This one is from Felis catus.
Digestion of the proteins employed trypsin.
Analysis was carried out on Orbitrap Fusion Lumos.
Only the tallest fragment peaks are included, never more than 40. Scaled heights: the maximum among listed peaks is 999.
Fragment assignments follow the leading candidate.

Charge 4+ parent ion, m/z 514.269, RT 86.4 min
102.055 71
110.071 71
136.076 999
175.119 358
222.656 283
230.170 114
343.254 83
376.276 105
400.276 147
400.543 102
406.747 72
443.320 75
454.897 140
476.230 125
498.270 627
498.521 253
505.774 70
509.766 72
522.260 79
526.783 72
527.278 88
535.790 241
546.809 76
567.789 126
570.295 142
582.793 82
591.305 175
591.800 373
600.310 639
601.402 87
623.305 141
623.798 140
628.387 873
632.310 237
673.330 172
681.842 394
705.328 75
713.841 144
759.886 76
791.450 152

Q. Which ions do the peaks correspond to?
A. 136.08: immonium Y | 628.39: b_4 | 600.31: y_9-CH4SO++ | 498.27: prec-CH4SO++++ | 681.84: y_10-CH4SO++ | 175.12: y_1 | 222.66: y_3++ | 498.52: prec-CH4SO++++ 13C | 535.79: y_8-CH4SO++ | 632.31: y_9++ | 791.45: b_5 | 400.28: b_2 | 713.84: y_10++ | 623.31: y_9-H2O++ | 623.80: y_9-NH3++ | 567.79: y_8++ | 476.23: y_10+++ | 230.17: intact tag | 343.25: b_1 | 705.33: y_10-NH3++ | 509.77: prec-H2O++++ | 102.06: immonium E

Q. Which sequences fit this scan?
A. [TMT6plex]-LGDLYEEEM[Oxidation]RELRR
Confidence: 99%